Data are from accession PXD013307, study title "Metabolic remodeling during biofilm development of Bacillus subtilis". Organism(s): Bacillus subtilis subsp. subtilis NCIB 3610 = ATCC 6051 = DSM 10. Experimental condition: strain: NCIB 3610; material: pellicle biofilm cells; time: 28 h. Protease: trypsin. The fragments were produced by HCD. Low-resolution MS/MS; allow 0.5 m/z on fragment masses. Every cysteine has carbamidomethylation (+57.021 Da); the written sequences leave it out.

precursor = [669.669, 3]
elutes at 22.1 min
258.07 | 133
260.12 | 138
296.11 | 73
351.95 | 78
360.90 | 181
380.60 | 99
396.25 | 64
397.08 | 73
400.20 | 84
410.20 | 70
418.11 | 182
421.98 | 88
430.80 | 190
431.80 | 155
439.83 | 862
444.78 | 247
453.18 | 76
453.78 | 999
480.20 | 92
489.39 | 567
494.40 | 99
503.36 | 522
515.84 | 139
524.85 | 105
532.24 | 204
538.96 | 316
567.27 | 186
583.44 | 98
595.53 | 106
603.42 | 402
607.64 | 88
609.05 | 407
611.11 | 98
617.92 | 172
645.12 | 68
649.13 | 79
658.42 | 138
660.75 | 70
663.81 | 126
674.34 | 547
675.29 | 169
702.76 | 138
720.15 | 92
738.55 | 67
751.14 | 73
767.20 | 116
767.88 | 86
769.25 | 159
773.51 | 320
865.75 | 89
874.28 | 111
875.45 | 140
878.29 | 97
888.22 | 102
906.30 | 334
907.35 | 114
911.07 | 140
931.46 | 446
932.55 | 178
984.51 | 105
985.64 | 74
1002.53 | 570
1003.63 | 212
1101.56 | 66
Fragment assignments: 260.12 (y2 +IK), 418.11 (y4 +GT), 532.24 (y5 +N), 603.42 (y6 +A), 674.34 (y7 +A), 773.51 (y8 +V), 931.46 (y10 +GT), 1002.53 (y11 +A), 1101.56 (y12 +V), 767.88 (y16 2+), 875.45 (y18 2+ +TD), 911.07 (y19 2+ +A), 258.07 (b3 +GEA), 611.11 (b6 +TDH), 769.25 (b8 +GT), 906.30 (b9 +H), 453.78 (b9 2+), 503.36 (b10 2+ +V), 538.96 (b11 2+ +A), 567.27 (b12 2+ +G), 617.92 (b13 2+ +T), 702.76 (b15 2+ +VA), 738.55 (b16 2+ +A), 400.20 (y4-H2O), 984.51 (y11-H2O), 888.22 (b9-H2O), 494.40 (b10-H2O 2+), 658.42 (b14-H2O 2+), 878.29 (a9), 663.81 (precursor-H2O 3+), 675.29 (y7 iso1), 907.35 (b9 iso1), 932.55 (y10 iso1), 985.64 (y11-H2O iso1), 1003.63 (y11 iso1)
Peptide matches: {"GEATDHGTHVAGTVAANGTIK": 0.99}
PTMs: none; Molecular formula: C83H135N27O31; Bonds covered: 15 of 20; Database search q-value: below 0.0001; Protein: Minor extracellular protease Vpr (vpr, P29141); Organism: Bacillus subtilis; Neutral mass: 2005.985 Da; Residues whose order the peaks leave open: G1-E2, T4-D5, G7-T8, G18-T19, I20-K21